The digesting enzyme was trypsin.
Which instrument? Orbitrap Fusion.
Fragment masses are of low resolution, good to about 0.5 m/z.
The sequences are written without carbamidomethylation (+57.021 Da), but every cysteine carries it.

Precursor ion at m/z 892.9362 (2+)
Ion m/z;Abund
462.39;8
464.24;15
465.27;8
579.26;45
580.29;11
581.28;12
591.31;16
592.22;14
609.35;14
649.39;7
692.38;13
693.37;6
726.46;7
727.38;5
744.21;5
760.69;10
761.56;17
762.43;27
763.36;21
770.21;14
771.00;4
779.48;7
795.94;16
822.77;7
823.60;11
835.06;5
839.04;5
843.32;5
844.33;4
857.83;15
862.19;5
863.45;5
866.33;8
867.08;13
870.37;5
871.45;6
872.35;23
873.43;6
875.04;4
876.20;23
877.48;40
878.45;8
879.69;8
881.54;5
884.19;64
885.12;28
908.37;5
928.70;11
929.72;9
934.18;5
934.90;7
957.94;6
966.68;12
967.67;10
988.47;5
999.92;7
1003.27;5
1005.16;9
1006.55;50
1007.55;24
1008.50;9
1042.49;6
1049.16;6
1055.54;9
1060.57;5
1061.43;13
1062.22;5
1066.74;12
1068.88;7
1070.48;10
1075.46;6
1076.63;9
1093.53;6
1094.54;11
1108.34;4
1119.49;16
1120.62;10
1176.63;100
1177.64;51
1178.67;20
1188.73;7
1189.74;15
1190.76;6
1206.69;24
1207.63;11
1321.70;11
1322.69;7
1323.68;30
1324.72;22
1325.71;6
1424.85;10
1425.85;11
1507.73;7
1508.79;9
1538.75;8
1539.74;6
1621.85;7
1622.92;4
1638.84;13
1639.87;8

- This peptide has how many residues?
  15 residues long.

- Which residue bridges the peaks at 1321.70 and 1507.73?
  With a residue mass of 186.08, tryptophan (W) matches the gap of 186.03.

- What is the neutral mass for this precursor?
  1783.858 Da, obtained as 2 × (m/z − 1.00728).

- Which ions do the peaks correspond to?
  464.24: y3+ +WMK; 579.26: y4+ +D; 692.38: y5+ +I; 877.48: y7+ +NA; 1006.55: y8+ +E; 1119.49: y9+ +I; 1176.63: y10+ +G; 1323.68: y11+ +F; 1424.85: y12+ +T; 1538.75: y13+ +N; 770.21: y13++; 462.39: b4+; 609.35: b5+ +F; 779.48: b7+ +GI; 908.37: b8+ +E; 1093.53: b10+ +NA; 1206.69: b11+ +I; 1321.70: b12+ +D; 1507.73: b13+ +W; 1638.84: b14+ +M; 988.47: y8-H2O+; 591.31: b5-H2O+; 649.39: b6-NH3+; 762.43: b7-NH3+; 1076.63: b10-NH3+; 1188.73: b11-H2O+; 1621.85: b14-NH3+; 581.28: a5+; 884.19: precursor-H2O++; 580.29: y4+ 13C; 693.37: y5+ 13C; 878.45: y7+ 13C; 1007.55: y8+ 13C; 1120.62: y9+ 13C; 1177.64: y10+ 13C; 1207.63: b11+ 13C; 1322.69: b12+ 13C; 1324.72: y11+ 13C; 1425.85: y12+ 13C; 1539.74: y13+ 13C; 1622.92: b14-NH3+ 13C; 1639.87: b14+ 13C

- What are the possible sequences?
  VFNTFGIENAIDWMK (confidence 0.99)

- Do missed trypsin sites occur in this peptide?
  Missed cleavages: none.

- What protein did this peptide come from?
  Penicillin-binding protein 1A (PTZ04_04580, A0ABT5UKU9), residues 466 to 480; the same sequence is also encoded elsewhere (other genes: 2).

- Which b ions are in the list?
  b4, b5, b7, b8, b10, b11, b12, b13 and b14.